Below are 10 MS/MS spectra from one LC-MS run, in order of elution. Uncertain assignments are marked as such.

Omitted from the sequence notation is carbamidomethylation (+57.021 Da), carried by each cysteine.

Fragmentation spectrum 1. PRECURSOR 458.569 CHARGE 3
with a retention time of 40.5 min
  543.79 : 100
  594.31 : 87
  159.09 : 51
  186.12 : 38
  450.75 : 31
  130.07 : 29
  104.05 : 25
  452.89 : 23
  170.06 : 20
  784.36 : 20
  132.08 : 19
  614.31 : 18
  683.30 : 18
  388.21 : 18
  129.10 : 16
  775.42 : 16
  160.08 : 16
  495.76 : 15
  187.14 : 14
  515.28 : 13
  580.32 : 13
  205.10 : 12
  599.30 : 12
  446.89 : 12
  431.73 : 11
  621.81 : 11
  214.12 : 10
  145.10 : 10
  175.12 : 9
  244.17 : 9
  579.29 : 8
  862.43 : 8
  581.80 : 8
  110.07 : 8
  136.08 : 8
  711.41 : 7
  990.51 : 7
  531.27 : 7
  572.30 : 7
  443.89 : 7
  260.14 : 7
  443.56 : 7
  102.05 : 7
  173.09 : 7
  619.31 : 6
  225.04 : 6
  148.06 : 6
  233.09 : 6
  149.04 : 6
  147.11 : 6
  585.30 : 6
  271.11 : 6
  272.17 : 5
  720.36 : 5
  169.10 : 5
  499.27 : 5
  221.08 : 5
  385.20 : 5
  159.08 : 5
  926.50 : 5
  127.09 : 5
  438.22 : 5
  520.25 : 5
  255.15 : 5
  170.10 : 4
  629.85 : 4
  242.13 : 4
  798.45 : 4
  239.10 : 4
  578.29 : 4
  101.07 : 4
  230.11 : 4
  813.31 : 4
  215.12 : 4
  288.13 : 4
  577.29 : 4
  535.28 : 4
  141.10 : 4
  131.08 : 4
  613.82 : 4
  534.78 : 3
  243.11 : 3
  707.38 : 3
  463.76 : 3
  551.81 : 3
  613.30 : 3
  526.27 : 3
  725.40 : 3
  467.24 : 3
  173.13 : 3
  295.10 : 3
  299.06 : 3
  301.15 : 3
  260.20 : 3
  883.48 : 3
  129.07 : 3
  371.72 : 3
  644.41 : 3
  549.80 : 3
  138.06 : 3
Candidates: {"WTGEGTSNRIPR": "99%"}
PTMs: none; Theoretical neutral mass: 1372.6848 Da
Peak labels: imm. E = 102.05 | imm. W = 159.09 | y1+ = 175.12 | y2-NH3+ = 255.15 | a2+ = 260.14 | y2+ = 272.17 | b2+ = 288.13 | y6++ = 371.72 | y8++ = 450.75 | precursor-NH3+++ = 452.89 | y9++ = 515.28 | y10-H2O++ = 534.78 | y10-H2O++ M+1 = 535.28 | y10++ = 543.79 | y11-H2O++ = 585.30 | y11++ = 594.31 | y6-NH3+ = 725.40 | y8-NH3+ = 883.48

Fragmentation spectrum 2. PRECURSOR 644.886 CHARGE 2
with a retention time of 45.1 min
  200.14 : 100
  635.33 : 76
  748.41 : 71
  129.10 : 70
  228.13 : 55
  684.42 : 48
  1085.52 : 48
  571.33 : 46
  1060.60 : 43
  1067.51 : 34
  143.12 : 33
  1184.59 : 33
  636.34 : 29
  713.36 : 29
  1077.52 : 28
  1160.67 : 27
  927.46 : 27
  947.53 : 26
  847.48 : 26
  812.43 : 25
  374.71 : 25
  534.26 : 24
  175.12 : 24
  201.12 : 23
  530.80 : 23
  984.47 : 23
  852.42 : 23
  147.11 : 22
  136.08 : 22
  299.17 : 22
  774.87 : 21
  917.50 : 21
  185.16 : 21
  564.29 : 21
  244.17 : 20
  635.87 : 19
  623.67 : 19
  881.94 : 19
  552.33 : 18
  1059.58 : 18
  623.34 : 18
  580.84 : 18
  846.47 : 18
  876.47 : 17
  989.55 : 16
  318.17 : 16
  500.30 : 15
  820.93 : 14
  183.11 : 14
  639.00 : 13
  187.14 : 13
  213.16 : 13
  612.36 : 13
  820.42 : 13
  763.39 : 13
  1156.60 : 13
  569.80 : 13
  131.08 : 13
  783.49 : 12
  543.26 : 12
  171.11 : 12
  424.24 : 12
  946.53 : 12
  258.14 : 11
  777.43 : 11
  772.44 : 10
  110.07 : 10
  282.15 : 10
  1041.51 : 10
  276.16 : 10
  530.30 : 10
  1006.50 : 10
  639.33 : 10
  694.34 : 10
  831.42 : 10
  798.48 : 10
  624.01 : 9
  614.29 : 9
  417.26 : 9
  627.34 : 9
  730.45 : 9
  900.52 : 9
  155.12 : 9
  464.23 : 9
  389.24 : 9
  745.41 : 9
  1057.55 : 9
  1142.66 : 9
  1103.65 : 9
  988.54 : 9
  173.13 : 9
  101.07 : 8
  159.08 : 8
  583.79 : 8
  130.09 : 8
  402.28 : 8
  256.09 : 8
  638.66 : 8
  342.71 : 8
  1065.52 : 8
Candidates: {"KGPYINVKLEK": "90%"}
PTMs: none; Theoretical neutral mass: 1287.7551 Da
Peak labels: y1-H2O+ = 129.10 | y1-NH3+ = 130.09 | imm. Y = 136.08 | y1+ = 147.11 | y2-H2O+ = 258.14 | y2+ = 276.16 | y3+ = 389.24 | y9++ = 552.33 | y10++ = 580.84 | y6+ = 730.45 | b7+ = 772.44 | b8+ = 900.52 | y9+ = 1103.65 | b10+ = 1142.66 | y10+ = 1160.67
Further peaks fit a co-eluting peptide: VNDREVVDGTVIAM(ox)NKR (3+, m/z 644.66): y1+ = 175.12 | y3+ = 417.26 | y4+ = 564.29 | b5+ = 614.29 | y5+ = 635.33 | b6+ = 713.36 | y6+ = 748.41 | b7+ = 812.43 | y7+ = 847.48 | b8+ = 927.46 | b9+ = 984.47 | b10+ = 1085.52 | b11+ = 1184.59

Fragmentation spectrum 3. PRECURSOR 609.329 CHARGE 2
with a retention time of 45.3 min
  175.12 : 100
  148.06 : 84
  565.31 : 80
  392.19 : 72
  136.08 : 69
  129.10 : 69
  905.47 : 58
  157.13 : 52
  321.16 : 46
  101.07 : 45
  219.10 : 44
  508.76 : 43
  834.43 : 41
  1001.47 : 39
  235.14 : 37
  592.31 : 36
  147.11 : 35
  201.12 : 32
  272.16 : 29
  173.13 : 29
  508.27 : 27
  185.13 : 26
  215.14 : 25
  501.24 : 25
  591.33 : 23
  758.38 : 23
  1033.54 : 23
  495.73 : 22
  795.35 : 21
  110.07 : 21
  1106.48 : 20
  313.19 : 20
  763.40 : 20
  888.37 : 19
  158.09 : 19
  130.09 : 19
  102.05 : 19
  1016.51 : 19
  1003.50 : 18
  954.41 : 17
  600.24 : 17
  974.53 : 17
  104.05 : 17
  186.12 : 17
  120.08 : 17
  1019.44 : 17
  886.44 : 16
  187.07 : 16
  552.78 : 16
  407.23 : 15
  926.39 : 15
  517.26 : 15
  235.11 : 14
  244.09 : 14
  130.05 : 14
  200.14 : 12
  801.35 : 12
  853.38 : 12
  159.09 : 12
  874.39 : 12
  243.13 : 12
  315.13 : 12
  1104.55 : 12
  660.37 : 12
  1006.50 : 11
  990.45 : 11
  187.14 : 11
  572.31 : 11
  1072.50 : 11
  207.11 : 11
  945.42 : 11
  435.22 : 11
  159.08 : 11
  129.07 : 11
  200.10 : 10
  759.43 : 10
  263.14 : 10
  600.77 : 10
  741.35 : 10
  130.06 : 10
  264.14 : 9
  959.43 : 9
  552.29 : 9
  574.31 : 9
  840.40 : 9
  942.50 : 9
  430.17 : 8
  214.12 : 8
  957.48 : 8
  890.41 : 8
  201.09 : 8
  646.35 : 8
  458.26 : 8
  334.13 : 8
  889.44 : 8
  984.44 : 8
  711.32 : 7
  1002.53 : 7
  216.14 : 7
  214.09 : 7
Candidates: {"ALQAAMDKIEK": "99%"}
PTMs: none; Theoretical neutral mass: 1216.6486 Da
Peak labels: imm. Q = 101.07 | imm. E = 102.05 | imm. M = 104.05 | y1-H2O+ = 129.10 | y1-NH3+ = 130.09 | y1+ = 147.11 | a2+ = 157.13 | b2+ = 185.13 | b3+ = 313.19 | y9-H2O++ = 508.27 | y9-NH3++ = 508.76 | y9++ = 517.26 | y6+ = 763.40 | y7+ = 834.43 | y8+ = 905.47 | b9+ = 942.50 | y9-NH3+ = 1016.51 | y9+ = 1033.54
Further peaks fit a co-eluting peptide: LSKENWGADAE (2+, m/z 610.28): y1+ = 148.06 | b2+ = 201.12 | y2+ = 219.10 | y3+ = 334.13 | b4+ = 458.26 | b5+ = 572.31 | b6+ = 758.38 | b8+ = 886.44 | b9+ = 1001.47 | y9+ = 1019.44 | b10+ = 1072.50 | y10+ = 1106.48

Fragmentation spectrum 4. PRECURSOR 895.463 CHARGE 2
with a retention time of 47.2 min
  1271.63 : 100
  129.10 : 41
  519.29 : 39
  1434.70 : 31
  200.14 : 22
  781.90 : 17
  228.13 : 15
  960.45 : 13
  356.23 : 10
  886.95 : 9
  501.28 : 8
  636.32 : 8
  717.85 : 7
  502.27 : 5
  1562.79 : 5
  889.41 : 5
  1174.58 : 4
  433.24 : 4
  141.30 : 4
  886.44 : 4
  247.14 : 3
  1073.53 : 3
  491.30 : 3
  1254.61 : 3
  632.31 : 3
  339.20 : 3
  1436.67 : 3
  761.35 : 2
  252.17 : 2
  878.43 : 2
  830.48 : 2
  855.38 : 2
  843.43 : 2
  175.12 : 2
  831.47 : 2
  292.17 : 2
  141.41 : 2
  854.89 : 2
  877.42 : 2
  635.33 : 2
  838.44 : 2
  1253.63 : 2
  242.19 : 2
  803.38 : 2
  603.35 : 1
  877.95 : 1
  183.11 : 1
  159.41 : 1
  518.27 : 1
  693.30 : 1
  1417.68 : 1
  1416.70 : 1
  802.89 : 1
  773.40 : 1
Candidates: {"NIKYPTIAQENGTQGR": "99%"}
PTMs: none; Theoretical neutral mass: 1788.9119 Da
Peak labels: y1+ = 175.12 | a2+ = 200.14 | b2+ = 228.13 | int(IK) = 242.19 | int(KY) = 292.17 | b3-NH3+ = 339.20 | b3+ = 356.23 | a4+ = 491.30 | b4-H2O+ = 501.28 | b4-NH3+ = 502.27 | b4+ = 519.29 | y6+ = 632.31 | y12++ = 636.32 | y13++ = 717.85 | y7+ = 761.35 | y14++ = 781.90 | b7+ = 830.48 | y15++ = 838.44 | precursor-NH3++ = 886.95 | y8+ = 889.41 | y9+ = 960.45 | y10+ = 1073.53 | y11+ = 1174.58 | y12-H2O+ = 1253.63 | y12-NH3+ = 1254.61 | y12+ = 1271.63 | y13-NH3+ = 1417.68 | y13+ = 1434.70 | y14+ = 1562.79

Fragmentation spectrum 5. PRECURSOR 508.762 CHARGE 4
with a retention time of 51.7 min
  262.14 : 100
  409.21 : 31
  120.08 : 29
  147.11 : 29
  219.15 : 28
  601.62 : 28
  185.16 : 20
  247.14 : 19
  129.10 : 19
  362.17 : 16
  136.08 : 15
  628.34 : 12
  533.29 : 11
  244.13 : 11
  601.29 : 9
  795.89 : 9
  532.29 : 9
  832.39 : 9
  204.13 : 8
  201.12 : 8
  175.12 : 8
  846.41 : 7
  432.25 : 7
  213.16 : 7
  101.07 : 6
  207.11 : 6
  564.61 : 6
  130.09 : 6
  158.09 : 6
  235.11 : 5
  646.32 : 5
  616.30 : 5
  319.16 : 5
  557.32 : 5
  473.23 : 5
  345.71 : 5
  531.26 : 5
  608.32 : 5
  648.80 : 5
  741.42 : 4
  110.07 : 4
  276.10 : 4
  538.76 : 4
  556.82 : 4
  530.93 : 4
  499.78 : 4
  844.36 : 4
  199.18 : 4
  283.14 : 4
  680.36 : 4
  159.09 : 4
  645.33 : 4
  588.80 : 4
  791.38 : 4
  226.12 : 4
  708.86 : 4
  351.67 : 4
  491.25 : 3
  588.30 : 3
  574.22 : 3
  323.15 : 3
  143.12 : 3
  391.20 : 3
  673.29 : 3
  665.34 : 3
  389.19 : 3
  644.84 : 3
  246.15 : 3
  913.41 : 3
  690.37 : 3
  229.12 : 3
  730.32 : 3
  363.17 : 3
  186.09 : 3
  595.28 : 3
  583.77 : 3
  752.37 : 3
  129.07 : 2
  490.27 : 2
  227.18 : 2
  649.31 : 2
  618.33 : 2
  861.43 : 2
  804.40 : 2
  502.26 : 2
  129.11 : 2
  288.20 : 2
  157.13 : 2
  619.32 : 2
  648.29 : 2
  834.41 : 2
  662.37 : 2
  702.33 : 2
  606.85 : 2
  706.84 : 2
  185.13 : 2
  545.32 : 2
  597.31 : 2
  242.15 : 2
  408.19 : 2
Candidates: {"VLQTSSSHEPFEVPYRR": "99%"}
PTMs: none; Theoretical neutral mass: 2031.0174 Da
Peak labels: imm. Q = 101.07 | imm. H = 110.07 | imm. F = 120.08 | imm. R = 129.11 | imm. Y = 136.08 | y1-NH3+ = 158.09 | y1+ = 175.12 | a2+ = 185.16 | b2+ = 213.16 | y5++ = 345.71 | y13+++ = 530.93 | y13+++ M+1 = 531.26 | y8++ = 532.29 | y14+++ = 564.61 | y9-NH3++ = 588.30 | y9-NH3++ M+1 = 588.80 | y10++ = 665.34 | y11++ = 708.86 | y12++ = 752.37 | y13++ = 795.89 | y14++ = 846.41
Further peaks fit a co-eluting peptide: YGHSEVGNFTLDGK (3+, m/z 508.58): y1+ = 147.11 | y2+ = 204.13 | y3+ = 319.16 | y4+ = 432.25 | y5+ = 533.29 | b5+ = 574.22 | b6+ = 673.29 | y6+ = 680.36 | b7+ = 730.32 | b8+ = 844.36

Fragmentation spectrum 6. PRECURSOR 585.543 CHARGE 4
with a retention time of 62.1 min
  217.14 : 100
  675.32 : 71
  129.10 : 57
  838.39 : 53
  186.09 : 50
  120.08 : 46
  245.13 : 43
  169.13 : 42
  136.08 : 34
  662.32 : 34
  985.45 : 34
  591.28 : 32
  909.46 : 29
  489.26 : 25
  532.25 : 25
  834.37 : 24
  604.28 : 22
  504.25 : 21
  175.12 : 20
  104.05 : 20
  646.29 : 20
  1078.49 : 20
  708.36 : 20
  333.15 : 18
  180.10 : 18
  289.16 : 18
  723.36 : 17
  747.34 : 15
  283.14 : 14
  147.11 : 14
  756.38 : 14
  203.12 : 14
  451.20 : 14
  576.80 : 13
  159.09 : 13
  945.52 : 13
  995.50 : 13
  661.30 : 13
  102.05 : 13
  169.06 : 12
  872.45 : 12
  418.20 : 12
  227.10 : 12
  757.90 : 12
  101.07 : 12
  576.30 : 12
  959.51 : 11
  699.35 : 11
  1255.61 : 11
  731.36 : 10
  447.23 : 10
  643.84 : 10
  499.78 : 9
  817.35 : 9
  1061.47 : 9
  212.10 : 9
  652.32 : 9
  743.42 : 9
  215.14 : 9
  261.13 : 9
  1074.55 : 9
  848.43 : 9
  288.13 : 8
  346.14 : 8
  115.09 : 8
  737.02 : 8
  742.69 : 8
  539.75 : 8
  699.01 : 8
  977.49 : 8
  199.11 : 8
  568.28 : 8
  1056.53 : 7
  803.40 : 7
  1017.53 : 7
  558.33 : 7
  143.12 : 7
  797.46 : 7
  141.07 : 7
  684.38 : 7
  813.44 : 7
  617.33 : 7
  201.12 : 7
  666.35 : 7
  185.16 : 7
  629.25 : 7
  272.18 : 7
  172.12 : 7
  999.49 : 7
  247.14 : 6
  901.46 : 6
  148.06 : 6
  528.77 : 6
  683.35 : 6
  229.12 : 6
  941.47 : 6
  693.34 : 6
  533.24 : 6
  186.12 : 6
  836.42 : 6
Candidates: {"IMVDFKGDKVQPFSTNNENR": "99%"}
PTMs: none; Theoretical neutral mass: 2338.1376 Da
Peak labels: imm. Q = 101.07 | imm. E = 102.05 | imm. M = 104.05 | imm. F = 120.08 | y1+ = 175.12 | a2+ = 217.14 | b2+ = 245.13 | y2+ = 289.16 | int(MVD) = 346.14 | y3+ = 418.20 | y4+ = 532.25 | y9++ = 539.75 | y5+ = 646.29 | int(PFSTNN) = 661.30 | y18+++ = 699.01 | y18+++ M+1 = 699.35 | y12-H2O++ = 708.36 | y19+++ = 742.69 | y6+ = 747.34 | y14++ = 803.40 | y7-NH3+ = 817.35 | y7+ = 834.37 | y9-NH3+ = 1061.47 | y9+ = 1078.49
Further peaks fit a co-eluting peptide: ANFYADGAWR (2+, m/z 585.77): b2+ = 186.09 | b3+ = 333.15 | y4+ = 489.26 | y5+ = 604.28 | y6+ = 675.32 | y7+ = 838.39 | y8+ = 985.45

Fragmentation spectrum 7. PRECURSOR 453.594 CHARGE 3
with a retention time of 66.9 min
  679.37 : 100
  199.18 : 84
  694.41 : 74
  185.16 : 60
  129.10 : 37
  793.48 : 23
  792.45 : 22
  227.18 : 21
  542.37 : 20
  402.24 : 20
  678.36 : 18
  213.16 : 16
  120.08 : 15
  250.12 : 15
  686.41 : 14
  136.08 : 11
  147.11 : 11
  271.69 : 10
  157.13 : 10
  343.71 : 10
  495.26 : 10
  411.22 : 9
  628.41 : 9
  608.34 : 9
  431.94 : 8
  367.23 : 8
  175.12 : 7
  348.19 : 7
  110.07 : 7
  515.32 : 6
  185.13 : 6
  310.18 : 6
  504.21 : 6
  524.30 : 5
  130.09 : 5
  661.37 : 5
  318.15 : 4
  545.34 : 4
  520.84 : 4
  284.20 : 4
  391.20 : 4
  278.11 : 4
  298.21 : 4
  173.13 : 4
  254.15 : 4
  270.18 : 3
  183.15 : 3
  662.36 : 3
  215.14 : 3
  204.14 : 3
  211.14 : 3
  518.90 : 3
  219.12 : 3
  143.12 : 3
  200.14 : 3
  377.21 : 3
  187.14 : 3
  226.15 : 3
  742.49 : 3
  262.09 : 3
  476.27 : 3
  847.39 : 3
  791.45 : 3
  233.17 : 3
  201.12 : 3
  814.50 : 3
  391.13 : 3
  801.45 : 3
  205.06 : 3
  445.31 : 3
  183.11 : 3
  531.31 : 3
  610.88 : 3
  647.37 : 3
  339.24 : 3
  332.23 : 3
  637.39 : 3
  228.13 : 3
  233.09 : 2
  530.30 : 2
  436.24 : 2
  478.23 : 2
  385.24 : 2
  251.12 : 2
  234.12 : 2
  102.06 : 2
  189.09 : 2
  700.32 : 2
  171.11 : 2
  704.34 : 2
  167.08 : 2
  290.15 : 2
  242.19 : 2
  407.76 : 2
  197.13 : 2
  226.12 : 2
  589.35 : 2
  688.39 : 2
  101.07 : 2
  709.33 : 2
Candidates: {"NM(ox)EIISIPLKGK": "90%"}
PTMs: oxidation on M2; Theoretical neutral mass: 1357.7639 Da
Peak labels: imm. E = 102.06 | y1-H2O+ = 129.10 | y1-NH3+ = 130.09 | y1+ = 147.11 | y2+ = 204.14 | b2+ = 262.09 | y5++ = 271.69 | y3+ = 332.23 | b3+ = 391.13 | y4+ = 445.31 | b4+ = 504.21 | y5+ = 542.37 | b6+ = 704.34 | y7+ = 742.49

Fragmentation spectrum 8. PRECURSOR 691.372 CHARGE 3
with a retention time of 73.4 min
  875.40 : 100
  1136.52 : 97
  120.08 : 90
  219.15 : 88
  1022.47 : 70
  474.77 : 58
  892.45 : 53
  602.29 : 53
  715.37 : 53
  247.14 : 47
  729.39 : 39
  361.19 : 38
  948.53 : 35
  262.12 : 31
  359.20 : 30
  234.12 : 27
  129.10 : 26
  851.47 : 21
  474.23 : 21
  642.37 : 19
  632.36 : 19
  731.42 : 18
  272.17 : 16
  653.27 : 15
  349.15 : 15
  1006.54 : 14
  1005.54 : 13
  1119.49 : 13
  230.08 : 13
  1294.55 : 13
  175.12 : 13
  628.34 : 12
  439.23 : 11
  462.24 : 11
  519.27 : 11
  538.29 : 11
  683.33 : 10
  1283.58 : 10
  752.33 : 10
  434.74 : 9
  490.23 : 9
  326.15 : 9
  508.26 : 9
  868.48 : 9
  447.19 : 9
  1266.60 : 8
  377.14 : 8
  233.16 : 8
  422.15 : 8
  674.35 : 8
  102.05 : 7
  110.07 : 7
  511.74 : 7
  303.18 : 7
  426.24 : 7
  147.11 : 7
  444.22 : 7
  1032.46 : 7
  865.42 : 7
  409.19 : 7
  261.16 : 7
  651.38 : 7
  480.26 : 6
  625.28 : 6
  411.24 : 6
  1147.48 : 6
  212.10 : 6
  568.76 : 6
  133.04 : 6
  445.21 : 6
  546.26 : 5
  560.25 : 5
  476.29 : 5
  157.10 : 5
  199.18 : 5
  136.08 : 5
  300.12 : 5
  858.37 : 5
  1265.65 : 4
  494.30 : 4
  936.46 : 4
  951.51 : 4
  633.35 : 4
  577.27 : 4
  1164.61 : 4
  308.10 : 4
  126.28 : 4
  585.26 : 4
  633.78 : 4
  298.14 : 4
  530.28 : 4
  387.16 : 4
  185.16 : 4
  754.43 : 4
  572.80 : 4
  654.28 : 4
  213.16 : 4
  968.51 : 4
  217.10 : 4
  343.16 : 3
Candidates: {"GVPNNIVITSEPPSELHIR": "90%"}
PTMs: none; Theoretical neutral mass: 2071.1062 Da
Peak labels: imm. E = 102.05 | imm. H = 110.07 | a2+ = 129.10 | b2+ = 157.10 | y1+ = 175.12 | y7++ = 426.24 | y8++ = 474.77 | y9-H2O++ = 530.28 | y7+ = 851.47 | y8+ = 948.53 | y10+ = 1164.61 | y11+ = 1265.65
Further peaks fit a co-eluting peptide: VFNFCIQDSPR (2+, m/z 691.83): b2+ = 247.14 | y2+ = 272.17 | y3+ = 359.20 | b3+ = 361.19 | y4+ = 474.23 | b4+ = 508.26 | y5+ = 602.29 | y6+ = 715.37 | y7+ = 875.40 | y8+ = 1022.47 | y9+ = 1136.52 | y10+ = 1283.58

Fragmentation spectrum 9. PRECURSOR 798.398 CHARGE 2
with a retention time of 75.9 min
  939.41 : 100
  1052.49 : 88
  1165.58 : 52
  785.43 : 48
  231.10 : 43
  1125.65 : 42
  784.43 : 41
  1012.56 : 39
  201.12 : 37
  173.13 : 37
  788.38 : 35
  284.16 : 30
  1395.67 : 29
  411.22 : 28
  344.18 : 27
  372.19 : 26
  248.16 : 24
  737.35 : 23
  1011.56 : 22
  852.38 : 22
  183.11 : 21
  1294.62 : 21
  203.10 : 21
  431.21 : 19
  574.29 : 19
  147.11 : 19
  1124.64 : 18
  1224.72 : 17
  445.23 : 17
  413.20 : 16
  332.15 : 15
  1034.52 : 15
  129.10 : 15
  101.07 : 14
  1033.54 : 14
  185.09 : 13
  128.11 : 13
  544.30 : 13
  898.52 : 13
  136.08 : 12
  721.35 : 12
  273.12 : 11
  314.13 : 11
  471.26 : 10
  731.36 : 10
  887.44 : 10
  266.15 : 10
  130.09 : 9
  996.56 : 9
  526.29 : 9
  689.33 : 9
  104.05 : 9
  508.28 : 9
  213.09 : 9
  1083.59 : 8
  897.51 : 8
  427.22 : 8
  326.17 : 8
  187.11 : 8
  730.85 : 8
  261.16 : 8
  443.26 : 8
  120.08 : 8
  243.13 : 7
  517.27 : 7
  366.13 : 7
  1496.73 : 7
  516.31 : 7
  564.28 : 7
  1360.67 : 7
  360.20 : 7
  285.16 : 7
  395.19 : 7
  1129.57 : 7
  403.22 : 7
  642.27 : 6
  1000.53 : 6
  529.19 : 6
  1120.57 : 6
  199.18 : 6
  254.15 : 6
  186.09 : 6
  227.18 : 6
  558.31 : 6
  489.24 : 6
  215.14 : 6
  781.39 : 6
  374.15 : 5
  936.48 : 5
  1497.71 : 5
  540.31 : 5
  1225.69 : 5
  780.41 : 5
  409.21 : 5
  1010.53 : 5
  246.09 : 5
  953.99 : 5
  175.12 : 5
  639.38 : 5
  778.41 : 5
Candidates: {"VTTELLSDYYYTK": "99%"}
PTMs: none; Theoretical neutral mass: 1594.7767 Da
Peak labels: y1-H2O+ = 129.10 | y1-NH3+ = 130.09 | imm. Y = 136.08 | y1+ = 147.11 | a2+ = 173.13 | b2-H2O+ = 183.11 | int(TT-H2O) = 185.09 | int(LL-CO) = 199.18 | b2+ = 201.12 | int(TT) = 203.10 | int(TE-H2O) = 213.09 | int(EL-CO) = 215.14 | int(LL) = 227.18 | int(TE) = 231.10 | int(EL) = 243.13 | y2+ = 248.16 | b3-H2O+ = 284.16 | int(TTE-H2O) = 314.13 | int(TEL-H2O) = 326.17 | int(TTE) = 332.15 | int(TEL) = 344.18 | int(SDY) = 366.13 | a4+ = 403.22 | y3+ = 411.22 | b4-H2O+ = 413.20 | b4+ = 431.21 | int(TTEL) = 445.23 | a5+ = 516.31 | b5-H2O+ = 526.29 | b5+ = 544.30 | y4+ = 574.29 | y11-H2O++ = 689.33 | y5+ = 737.35 | y6+ = 852.38 | y7+ = 939.41 | y8+ = 1052.49 | y9+ = 1165.58 | y10+ = 1294.62 | y11+ = 1395.67
Further peaks fit a co-eluting peptide: VSGQVINLPVVEGQR (2+, m/z 797.95): b2+ = 187.11 | y3+ = 360.20 | b4+ = 372.19 | b5+ = 471.26 | y4+ = 489.24 | y7+ = 784.43 | y8+ = 897.51 | y9+ = 1011.56 | y10+ = 1124.64

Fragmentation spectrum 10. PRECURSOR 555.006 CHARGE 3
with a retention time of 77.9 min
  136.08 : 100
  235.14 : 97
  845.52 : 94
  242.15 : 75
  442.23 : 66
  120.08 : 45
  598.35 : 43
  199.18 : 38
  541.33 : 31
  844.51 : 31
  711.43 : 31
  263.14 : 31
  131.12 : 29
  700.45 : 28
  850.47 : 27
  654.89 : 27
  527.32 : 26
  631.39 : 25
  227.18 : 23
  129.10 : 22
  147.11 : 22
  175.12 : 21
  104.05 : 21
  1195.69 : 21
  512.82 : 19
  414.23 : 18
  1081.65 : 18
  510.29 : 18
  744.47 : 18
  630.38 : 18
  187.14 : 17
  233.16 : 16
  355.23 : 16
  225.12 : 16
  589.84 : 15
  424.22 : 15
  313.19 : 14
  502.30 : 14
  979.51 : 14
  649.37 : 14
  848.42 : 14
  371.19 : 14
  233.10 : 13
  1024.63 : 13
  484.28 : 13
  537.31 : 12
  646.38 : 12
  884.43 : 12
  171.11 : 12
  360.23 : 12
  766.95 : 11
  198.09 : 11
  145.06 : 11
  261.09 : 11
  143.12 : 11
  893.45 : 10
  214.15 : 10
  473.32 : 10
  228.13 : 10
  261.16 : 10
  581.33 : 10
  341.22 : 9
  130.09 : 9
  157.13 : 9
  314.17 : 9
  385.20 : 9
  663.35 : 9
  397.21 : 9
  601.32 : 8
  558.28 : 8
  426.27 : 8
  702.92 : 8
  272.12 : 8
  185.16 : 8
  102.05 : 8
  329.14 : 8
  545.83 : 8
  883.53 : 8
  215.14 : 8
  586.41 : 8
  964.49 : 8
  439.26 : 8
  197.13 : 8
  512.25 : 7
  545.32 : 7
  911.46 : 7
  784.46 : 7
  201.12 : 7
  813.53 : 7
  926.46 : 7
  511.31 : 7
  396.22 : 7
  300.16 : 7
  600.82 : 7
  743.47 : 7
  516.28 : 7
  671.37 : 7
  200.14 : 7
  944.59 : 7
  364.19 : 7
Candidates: {"IQIINGPNINLLGKR": "75%", "IQIINGPNLNLLGKR": "25%"}
Peak labels (first sequence): y1+ = 175.12 | a2+ = 214.15 | b2-NH3+ = 225.12 | b2+ = 242.15 | int(IIN) = 341.22 | b3+ = 355.23 | y4+ = 473.32 | y9++ = 512.82 | y10++ = 541.33 | y5+ = 586.41 | y11-NH3++ = 589.84 | y11++ = 598.35 | y12-NH3++ = 646.38 | y12++ = 654.89 | y6+ = 700.45 | y13-NH3++ = 702.92 | y13++ = 711.43 | y14-NH3++ = 766.95 | y7+ = 813.53 | y9+ = 1024.63 | y10+ = 1081.65 | y11+ = 1195.69

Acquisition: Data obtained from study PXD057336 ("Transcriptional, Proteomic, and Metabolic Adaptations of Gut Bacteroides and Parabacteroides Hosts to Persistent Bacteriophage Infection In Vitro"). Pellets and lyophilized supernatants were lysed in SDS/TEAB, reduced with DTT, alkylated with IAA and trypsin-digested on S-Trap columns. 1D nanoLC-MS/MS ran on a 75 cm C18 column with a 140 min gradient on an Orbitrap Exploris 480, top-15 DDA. Digest: trypsin. Setup: Orbitrap Exploris 480, HCD.